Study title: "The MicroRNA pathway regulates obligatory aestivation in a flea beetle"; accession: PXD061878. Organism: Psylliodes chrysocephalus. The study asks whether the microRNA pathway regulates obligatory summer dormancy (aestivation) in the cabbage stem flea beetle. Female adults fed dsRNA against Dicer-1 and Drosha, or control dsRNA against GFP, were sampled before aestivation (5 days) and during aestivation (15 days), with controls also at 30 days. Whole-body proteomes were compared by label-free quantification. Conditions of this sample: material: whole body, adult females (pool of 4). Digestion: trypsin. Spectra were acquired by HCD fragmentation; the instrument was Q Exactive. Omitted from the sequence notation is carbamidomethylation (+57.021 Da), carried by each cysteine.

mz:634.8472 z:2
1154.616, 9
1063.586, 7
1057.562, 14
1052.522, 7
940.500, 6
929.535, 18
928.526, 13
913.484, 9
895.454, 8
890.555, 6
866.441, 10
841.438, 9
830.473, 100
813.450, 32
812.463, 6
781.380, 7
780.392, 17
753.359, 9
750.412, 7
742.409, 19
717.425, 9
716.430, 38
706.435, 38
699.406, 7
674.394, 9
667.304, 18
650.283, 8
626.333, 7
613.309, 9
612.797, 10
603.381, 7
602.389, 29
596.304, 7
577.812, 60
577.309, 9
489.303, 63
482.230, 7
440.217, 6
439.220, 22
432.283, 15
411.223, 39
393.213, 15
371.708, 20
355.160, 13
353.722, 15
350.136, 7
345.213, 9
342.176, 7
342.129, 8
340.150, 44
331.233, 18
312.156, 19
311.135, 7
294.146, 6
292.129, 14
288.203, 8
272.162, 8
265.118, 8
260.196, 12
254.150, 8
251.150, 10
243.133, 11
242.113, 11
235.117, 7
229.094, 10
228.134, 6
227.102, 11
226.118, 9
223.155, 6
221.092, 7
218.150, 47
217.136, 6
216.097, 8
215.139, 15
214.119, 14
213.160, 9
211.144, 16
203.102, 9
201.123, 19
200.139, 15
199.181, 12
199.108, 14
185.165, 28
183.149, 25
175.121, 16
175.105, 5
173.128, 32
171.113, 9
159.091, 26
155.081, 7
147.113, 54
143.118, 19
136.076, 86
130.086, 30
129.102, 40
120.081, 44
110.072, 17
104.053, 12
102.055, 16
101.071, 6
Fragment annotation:
  147.113 y1
  218.150 y2
  331.233 y3
  432.283 y4
  489.303 y5
  602.389 y6
  716.430 y7
  830.473 y8
  929.535 y9
  340.150 b3
  439.220 b4
  667.304 b6
  780.392 b7
  129.102 y1-H2O
  130.086 y1-NH3
  200.139 y2-H2O
  201.123 y2-NH3
  699.406 y7-NH3
  812.463 y8-H2O
  813.450 y8-NH3
  650.283 b6-NH3
  312.156 a3
  411.223 a4
  626.333 parent-NH3(2+)
  254.150 internal LGT-H2O
  272.162 internal LGT
  342.176 internal NNL
  101.071 Q immonium
Possible peptides: {"[-17.0265]-QDLVNNLGTIAK": 0.99}
Modified residues: cyclisation to pyroglutamate on the N-terminus | Formula: C55H93N15O19 | Bond coverage: 9 of 11 | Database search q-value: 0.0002 | From protein: Heat shock protein 83 (PSYICH_LOCUS3744, A0A9P0CMD7) | Measured neutral mass: 1267.680 Da